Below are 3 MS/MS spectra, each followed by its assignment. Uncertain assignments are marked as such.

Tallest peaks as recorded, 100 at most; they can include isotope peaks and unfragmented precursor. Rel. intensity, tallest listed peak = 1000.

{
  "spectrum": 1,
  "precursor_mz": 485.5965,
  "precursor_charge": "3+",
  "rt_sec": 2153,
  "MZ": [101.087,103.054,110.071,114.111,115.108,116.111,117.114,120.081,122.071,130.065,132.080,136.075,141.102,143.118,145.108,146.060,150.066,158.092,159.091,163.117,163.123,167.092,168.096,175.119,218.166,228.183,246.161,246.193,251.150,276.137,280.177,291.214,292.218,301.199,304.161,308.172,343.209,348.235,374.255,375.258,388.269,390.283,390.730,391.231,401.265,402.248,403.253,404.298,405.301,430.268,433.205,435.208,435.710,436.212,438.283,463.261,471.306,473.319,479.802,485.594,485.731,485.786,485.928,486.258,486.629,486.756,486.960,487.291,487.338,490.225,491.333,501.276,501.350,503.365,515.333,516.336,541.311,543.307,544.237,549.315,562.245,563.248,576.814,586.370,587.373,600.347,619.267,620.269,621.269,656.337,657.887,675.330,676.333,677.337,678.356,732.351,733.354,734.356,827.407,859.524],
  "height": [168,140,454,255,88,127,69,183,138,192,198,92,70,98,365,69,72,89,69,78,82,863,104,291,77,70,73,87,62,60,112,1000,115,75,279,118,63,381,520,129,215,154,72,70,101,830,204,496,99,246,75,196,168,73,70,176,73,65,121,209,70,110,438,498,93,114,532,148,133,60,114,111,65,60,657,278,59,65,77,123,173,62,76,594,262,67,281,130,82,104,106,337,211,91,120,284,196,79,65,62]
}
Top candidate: [iTRAQ4plex]-TGVLAH[Carbamidomethyl]LEEER, 55% or [iTRAQ4plex]-TGVLAHLE[Carbamidomethyl]EER, 10% or [iTRAQ4plex]-TGVLAHLEE[Carbamidomethyl]ER, 10%
Peak assignments (top candidate): 402.25 b3, 515.33 b4, 586.37 b5, 374.26 a3, 110.07 Imm-H, 145.11 cleaved tag, 675.33 y5, 175.12 y1, 304.16 y2, 516.34 b4 isotope, 587.37 b5 isotope, 114.11 reporter, 676.33 y5 isotope, 485.59 precursor(3+), 403.25 b3 isotope, 435.21 y6(2+), 562.25 y4, 435.71 y6(2+) isotope, 487.34 a4, 375.26 a3 isotope, 116.11 reporter, 677.34 y5 2nd isotope, 158.09 y1-NH3, 115.11 reporter, 218.17 a1, 544.24 y4-H2O, 576.81 y9(2+), 433.21 y3, 246.16 b1, 436.21 y6(2+) 2nd isotope, 390.73 b6(2+), 391.23 b6(2+) isotope, 117.11 reporter, 563.25 y4 isotope

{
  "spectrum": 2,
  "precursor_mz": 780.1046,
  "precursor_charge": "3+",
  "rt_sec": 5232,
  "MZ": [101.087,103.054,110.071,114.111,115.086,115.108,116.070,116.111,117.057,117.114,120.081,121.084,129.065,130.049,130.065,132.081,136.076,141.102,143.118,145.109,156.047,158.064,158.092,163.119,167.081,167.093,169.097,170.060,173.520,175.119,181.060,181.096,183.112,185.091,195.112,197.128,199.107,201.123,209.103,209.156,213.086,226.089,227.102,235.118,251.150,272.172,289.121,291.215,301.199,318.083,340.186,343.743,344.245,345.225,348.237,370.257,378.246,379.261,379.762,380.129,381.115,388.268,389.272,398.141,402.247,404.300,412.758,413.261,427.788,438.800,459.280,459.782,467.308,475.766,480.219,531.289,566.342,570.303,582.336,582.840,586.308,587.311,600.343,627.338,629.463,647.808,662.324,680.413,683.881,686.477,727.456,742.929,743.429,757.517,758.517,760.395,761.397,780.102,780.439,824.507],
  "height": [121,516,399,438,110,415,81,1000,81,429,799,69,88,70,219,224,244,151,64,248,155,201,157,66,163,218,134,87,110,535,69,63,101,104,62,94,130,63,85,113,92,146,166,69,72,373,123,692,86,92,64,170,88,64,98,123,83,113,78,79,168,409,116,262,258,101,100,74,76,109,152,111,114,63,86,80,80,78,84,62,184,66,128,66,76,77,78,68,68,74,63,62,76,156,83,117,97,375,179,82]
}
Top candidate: [iTRAQ4plex]-SLGETQLVLYGDVEELK[iTRAQ4plex]R as its M+1 isotope, 55%
Peak assignments: 116.11 reporter, 175.12 y1, 114.11 reporter, 117.11 reporter, 115.11 reporter, 402.25 b3, 145.11 cleaved tag, 136.08 Imm-Y, 158.09 y1-NH3, 459.28 y6(2+), 760.40 b6, 459.78 y6(2+) isotope, 761.40 b6 isotope, 531.29 b4, 345.23 b2

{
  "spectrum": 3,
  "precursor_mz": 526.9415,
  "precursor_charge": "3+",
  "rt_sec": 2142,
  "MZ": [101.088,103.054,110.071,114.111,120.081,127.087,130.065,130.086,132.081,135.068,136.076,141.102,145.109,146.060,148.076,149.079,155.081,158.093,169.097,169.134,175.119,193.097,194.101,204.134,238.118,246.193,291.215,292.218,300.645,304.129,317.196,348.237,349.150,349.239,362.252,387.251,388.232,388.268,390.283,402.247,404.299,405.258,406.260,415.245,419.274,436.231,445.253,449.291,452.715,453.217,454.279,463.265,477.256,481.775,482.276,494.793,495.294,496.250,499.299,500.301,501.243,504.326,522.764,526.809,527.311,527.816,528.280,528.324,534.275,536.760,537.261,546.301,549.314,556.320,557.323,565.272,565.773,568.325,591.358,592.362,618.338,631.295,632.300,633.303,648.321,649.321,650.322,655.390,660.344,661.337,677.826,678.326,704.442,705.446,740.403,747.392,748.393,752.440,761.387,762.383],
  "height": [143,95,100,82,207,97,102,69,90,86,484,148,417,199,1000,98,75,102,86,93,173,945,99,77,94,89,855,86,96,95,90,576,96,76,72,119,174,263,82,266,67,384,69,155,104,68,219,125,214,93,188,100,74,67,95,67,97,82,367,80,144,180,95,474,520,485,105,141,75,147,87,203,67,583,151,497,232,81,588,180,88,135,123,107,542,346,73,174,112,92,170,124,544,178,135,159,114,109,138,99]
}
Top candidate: [iTRAQ4plex]-QGFGNVATNTD[Dehydrated]GK[iTRAQ4plex], 70% or [iTRAQ4plex]-QGFGNVATNT[Dehydrated]DGK[iTRAQ4plex], 20%
Taxon: Homo sapiens
Peak assignments (top candidate): 291.22 y1, 348.24 y2, 648.32 b5, 145.11 cleaved tag, 649.32 b5 isotope, 445.25 y3, 120.08 Imm-F, 546.30 y4, 747.39 b6, 761.39 y6, 631.30 b5-NH3, 748.39 b6 isotope, 660.34 y5, 762.38 y6 isotope, 292.22 y1 isotope, 114.11 reporter, 349.24 y2 isotope, 534.28 b4, 477.26 b3, 650.32 b5 2nd isotope

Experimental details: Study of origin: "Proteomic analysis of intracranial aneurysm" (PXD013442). The sample was prepared from Homo sapiens. The study examines the proteomic basis of intracranial aneurysm formation, rupture and subsequent cerebral vasospasm. Pooled brain vessel tissue and serum from three patient subgroups with intracranial aneurysm and a control group without cerebrovascular disorder were compared by iTRAQ labelling, with each run holding all four groups. Sample details: material: brain vessel tissue; groups in itraq mix: control and three intracranial aneurysm subgroups (pooled). The protease here was trypsin. Spectra were acquired by HCD fragmentation; the instrument was LTQ Orbitrap.